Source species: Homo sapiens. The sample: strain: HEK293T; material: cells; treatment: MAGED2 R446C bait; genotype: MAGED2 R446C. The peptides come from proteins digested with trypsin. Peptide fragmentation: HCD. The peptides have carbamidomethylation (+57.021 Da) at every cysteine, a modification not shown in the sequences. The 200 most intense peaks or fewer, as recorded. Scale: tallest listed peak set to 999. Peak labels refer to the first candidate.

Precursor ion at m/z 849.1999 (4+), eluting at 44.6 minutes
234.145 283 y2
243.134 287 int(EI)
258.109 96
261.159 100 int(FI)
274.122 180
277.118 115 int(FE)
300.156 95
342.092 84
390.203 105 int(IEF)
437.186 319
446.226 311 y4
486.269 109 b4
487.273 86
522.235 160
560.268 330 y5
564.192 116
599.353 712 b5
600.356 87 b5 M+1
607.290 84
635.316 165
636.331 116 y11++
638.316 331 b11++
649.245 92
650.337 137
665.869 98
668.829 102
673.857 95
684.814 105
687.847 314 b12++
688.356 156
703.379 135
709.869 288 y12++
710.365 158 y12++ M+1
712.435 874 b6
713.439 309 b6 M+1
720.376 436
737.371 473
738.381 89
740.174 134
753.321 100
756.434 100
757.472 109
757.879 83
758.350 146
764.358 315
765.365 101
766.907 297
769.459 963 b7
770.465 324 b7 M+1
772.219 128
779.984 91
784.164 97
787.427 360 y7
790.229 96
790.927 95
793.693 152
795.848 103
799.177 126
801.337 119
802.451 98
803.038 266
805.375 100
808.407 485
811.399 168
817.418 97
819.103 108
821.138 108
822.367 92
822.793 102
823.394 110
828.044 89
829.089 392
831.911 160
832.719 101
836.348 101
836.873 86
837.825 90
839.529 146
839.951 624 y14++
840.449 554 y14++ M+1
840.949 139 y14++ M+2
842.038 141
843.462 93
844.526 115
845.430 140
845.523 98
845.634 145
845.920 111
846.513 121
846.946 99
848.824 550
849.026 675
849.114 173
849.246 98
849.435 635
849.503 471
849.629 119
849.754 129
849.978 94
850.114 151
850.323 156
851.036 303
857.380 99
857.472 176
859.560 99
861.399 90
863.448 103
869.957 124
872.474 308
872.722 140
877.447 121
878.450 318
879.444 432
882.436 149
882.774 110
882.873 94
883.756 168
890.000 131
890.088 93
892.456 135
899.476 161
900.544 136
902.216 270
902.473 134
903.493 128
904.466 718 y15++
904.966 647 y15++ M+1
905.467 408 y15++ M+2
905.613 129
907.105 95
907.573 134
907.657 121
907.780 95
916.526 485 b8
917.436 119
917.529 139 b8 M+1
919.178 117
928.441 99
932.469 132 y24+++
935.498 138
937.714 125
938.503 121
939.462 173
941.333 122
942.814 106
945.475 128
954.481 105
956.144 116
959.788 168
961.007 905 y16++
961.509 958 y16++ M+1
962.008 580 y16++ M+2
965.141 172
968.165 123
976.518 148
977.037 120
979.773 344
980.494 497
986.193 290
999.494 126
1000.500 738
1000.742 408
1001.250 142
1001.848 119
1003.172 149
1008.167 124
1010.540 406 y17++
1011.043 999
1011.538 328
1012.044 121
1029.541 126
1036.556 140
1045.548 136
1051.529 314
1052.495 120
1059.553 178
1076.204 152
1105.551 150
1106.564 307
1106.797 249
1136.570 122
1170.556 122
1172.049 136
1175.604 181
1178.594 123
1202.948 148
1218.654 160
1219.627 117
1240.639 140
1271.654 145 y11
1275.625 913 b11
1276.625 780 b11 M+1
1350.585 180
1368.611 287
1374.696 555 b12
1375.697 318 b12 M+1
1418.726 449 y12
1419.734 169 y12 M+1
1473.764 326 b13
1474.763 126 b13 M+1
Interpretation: RVTEILGFEDDVVIEFIFNQLEVKNPDSK (0.99)
Mods: none
Elemental formula: C154H241N37O49
Calculated mass: 3392.7504 Da
Explained intensity: 38%
Backbone bonds with an ion: 16 of 28
From protein: Serine/arginine repetitive matrix protein 1 (SRRM1, Q8IYB3)
Stretches of unproven order: R1-E4, E9-D11, F16-I17, N19-E22, V23-K24, P26-D27, S28-K29